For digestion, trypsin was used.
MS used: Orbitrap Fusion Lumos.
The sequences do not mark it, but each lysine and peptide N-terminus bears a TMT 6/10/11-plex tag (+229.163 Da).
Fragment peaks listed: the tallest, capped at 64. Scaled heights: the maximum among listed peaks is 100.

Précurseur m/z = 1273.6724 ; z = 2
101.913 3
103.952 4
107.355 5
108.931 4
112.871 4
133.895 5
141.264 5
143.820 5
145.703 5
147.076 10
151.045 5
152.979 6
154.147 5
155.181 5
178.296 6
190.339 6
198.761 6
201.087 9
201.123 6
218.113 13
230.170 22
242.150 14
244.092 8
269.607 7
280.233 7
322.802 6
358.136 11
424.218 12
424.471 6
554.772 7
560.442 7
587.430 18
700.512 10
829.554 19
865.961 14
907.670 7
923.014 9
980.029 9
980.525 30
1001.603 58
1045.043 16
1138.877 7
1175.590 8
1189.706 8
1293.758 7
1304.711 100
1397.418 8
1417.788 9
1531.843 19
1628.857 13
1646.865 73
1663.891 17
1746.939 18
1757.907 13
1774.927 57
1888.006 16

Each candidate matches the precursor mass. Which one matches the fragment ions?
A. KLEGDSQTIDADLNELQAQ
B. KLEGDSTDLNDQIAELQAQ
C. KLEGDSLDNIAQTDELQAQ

Candidate B, KLEGDSTDLNDQIAELQAQ.

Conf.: 0.99
Marked peaks: y1 = 147.076, y2-NH3 = 201.087, y2 = 218.113, intact tag = 230.170, QI internal = 242.150, DQ internal = 244.092, NDQ internal = 358.136, b1 = 587.430, b2 = 700.512, b3 = 829.554, b14 2+ = 980.029, b5 = 1001.603, b8 = 1304.711, b9 = 1417.788, b10 = 1531.843, b11-H2O = 1628.857, b11 = 1646.865, a12 = 1746.939, b12-NH3 = 1757.907, b12 = 1774.927, b13 = 1888.006